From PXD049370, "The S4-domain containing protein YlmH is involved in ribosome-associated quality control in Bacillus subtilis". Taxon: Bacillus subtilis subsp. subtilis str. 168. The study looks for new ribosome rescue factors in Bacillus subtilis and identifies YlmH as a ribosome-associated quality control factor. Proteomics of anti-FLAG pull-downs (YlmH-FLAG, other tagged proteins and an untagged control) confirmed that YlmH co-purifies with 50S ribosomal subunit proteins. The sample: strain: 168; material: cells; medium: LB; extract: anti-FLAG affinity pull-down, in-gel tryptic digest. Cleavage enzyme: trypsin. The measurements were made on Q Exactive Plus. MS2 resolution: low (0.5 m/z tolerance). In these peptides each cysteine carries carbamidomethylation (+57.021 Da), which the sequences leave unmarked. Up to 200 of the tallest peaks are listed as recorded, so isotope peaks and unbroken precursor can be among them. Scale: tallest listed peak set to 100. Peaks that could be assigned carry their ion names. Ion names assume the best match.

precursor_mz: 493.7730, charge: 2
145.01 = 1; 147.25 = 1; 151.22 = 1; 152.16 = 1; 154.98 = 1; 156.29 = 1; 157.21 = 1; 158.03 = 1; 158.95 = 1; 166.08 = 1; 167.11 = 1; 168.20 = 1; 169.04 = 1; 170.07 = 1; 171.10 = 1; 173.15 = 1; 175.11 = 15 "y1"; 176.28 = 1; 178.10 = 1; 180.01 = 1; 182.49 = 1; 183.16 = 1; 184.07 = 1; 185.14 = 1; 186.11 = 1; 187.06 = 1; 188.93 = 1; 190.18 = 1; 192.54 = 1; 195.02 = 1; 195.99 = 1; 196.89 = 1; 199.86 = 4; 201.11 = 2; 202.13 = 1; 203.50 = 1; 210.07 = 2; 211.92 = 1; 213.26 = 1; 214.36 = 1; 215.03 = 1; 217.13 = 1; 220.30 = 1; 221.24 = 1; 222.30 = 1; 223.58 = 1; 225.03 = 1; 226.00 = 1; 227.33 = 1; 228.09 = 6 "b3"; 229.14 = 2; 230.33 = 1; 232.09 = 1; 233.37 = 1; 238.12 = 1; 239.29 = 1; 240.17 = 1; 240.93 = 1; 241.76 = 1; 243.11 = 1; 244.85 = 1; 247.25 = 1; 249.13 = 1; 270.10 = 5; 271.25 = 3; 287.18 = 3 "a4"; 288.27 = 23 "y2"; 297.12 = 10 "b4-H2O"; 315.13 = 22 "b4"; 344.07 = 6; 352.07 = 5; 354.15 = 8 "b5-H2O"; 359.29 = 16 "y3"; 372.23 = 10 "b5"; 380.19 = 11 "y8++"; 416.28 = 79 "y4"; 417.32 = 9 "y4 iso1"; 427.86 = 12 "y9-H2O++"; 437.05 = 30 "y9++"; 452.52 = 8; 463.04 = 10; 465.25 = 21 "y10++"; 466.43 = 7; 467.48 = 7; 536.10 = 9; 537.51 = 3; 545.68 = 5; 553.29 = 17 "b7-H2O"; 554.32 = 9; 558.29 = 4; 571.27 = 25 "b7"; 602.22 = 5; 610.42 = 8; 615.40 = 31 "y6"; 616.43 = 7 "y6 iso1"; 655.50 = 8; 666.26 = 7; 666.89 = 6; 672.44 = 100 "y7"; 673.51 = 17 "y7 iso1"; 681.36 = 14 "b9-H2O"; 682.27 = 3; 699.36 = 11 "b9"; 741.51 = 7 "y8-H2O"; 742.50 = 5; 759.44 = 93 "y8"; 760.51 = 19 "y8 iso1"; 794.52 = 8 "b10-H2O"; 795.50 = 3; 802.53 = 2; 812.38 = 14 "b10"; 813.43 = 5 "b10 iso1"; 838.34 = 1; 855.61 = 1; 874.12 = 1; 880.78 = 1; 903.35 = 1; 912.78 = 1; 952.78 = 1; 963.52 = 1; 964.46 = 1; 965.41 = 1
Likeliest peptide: GGLSGQAGAIR - 0.99
Modifications: none
Molecular formula: C40H71N15O14
Calculated monoisotopic mass: 985.5305 Da
Precursor error: +1.0 ppm
Share of listed intensity explained: 79%
Backbone bonds with an ion: 9 of 10
Protein's organism: Bacillus subtilis
Observed mass: 985.531 Da
Order taken from the database: Q6-A7